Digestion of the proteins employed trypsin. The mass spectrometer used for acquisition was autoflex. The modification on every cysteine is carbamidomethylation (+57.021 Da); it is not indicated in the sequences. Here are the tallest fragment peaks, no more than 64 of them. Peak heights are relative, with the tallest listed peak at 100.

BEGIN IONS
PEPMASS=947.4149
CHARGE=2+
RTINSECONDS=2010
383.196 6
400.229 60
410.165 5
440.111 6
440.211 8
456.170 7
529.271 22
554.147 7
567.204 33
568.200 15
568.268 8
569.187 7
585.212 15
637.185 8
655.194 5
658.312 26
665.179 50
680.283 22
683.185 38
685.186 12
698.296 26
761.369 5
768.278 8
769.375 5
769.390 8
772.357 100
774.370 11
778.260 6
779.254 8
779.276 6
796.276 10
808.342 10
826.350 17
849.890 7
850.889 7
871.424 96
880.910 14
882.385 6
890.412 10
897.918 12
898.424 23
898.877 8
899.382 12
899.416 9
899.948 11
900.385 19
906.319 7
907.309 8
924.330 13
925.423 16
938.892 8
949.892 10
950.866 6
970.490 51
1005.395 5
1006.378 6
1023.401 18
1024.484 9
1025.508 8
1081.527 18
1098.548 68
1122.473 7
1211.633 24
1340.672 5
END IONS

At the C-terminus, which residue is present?
Arginine, i.e. R.

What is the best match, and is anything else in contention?
EET(+79.97)NEIQVVNEEPQR
Confidence: almost certain
Next best: none in contention

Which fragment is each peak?
y3	400.229
b4-H3PO4	456.170
y4	529.271
b4	554.147
b5-H3PO4	585.212
a5	655.194
y5	658.312
b5-H2O	665.179
b5	683.185
b6-H3PO4	698.296
a6	768.278
y6	772.357
b6-H2O	778.260
b6-NH3	779.254
b6	796.276
b7-H3PO4	826.350
y7	871.424
precursor-H3PO4(2+)	898.424
b7-H2O	906.319
b7-NH3	907.309
b7	924.330
b8-H3PO4	925.423
precursor-NH3(2+)	938.892
y8	970.490
b8-H2O	1005.395
b8-NH3	1006.378
b8	1023.401
b9-H3PO4	1024.484
y9-NH3	1081.527
y9	1098.548
b9	1122.473
y10	1211.633
y11	1340.672

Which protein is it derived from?
Golgi membrane protein 1 (GOLM1, Q8NBJ4), residues 253 to 267.

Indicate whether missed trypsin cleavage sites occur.
Missed sites: 0.

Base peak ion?
Assignment for m/z 772.357: y6, i.e. the last 6 residues (NEEPQR), charge 1+.